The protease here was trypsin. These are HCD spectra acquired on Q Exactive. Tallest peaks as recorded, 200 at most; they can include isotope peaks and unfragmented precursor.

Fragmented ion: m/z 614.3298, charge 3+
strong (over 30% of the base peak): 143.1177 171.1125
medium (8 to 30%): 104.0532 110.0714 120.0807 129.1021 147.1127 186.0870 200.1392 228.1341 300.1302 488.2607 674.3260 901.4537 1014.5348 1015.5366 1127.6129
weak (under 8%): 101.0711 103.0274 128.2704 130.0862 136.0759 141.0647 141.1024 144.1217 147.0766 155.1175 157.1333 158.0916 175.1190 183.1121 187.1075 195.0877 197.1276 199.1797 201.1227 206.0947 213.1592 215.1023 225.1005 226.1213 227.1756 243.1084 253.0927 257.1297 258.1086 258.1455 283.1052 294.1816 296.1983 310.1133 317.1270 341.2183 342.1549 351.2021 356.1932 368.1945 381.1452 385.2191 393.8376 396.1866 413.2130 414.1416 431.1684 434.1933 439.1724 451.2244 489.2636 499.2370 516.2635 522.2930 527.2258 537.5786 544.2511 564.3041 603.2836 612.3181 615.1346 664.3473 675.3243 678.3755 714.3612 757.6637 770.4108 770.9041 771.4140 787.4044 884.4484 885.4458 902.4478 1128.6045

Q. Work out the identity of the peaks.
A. a2 = 143.12, b2 = 171.11, immonium M = 104.05, y9 = 1014.53, y4 = 488.26, immonium F = 120.08, int GQ = 186.09, y8 = 901.45, int NL = 228.13, y6 = 674.33, int NL-CO = 200.14, y9 isotope = 1015.54, y10 = 1127.61, immonium H = 110.07, int GQN = 300.13, y1 = 147.11, y1-H2O = 129.10, immonium Q = 101.07, int GQNL = 413.21, int NLI = 341.22, int MGQN = 431.17, y14++ = 770.41, y7 = 787.40, y3 = 351.20, int GQ-CO = 158.09, y1-NH3 = 130.09, y4 isotope = 489.26, y2 = 294.18, y5 = 603.28, a2 isotope = 144.12, int DHG = 310.11, int HG = 195.09, int LI-CO = 199.18, int MGQ = 317.13, int HGF = 342.15, b7 = 714.36, int QNL = 356.19, y6 isotope = 675.32, y10++ = 564.30, y8++ = 451.22, int DH = 253.09, int LI = 227.18, int QN = 243.11

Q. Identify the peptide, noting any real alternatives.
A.
- AVMGQNLILNIADHGFK 0.99

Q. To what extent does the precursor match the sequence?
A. The deviation from the calculated m/z of 614.3295 is +0.6 ppm.

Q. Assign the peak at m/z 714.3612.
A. m/z 714.3612 corresponds to b7, i.e. the first 7 residues (AVMGQNL), charge 1+.

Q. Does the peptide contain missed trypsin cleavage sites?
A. No missed cleavages.